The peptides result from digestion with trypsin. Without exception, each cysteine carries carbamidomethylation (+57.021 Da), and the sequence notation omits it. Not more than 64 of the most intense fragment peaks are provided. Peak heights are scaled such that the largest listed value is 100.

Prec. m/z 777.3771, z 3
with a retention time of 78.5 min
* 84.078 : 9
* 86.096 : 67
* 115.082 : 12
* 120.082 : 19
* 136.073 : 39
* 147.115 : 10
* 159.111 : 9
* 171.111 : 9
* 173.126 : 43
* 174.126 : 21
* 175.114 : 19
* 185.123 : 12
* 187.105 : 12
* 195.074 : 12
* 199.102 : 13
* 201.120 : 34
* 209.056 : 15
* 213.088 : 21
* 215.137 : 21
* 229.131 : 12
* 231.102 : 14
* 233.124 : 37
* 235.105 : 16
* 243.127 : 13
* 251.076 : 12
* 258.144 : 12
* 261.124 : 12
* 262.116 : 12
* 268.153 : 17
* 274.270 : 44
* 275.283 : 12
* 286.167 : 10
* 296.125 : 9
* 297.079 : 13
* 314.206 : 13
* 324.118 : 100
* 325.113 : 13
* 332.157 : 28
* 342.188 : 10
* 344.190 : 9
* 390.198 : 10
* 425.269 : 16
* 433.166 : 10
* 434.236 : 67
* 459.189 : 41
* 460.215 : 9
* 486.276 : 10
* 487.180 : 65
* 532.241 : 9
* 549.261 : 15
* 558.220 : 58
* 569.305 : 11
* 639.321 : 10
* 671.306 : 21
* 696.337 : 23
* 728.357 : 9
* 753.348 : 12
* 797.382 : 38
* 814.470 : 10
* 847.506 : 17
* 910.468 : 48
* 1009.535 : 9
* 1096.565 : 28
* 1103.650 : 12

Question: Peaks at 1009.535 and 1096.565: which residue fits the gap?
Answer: A gap of 87.030 fits serine (S), residue mass 87.032.

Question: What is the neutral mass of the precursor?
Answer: Result 2329.109 Da; calc: (m/z − 1.00728) × 3.

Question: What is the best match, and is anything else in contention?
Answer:
1. (pyro)-QDPYALETAYVSVITFDSTAR	almost certain

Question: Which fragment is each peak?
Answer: 86.096 is immonium L/I | 120.082 is immonium F | 136.073 is immonium Y | 159.111 is internal VS-CO | 175.114 is y1 | 187.105 is internal VS | 209.056 is b2-H2O | 213.088 is internal DP | 215.137 is internal IT | 229.131 is y2-NH3 | 231.102 is internal ET | 233.124 is internal PY-CO | 235.105 is internal YA | 261.124 is internal PY | 296.125 is a3 | 314.206 is internal VIT | 324.118 is b3 | 332.157 is internal PYA | 434.236 is y4 | 459.189 is a4 | 487.180 is b4 | 532.241 is y5-NH3 | 549.261 is y5 | 558.220 is b5 | 671.306 is b6 | 696.337 is y6 | 797.382 is y7 | 910.468 is y8 | 1009.535 is y9 | 1096.565 is y10

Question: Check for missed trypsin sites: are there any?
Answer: It has none.

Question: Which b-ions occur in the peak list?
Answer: b3, b4, b5 and b6.

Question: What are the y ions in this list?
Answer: y1, y4, y5, y6, y7, y8, y9 and y10.

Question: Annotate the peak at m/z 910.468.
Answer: The signal at m/z 910.468 corresponds to y8, namely the last 8 residues (ITFDSTAR), charge 1+.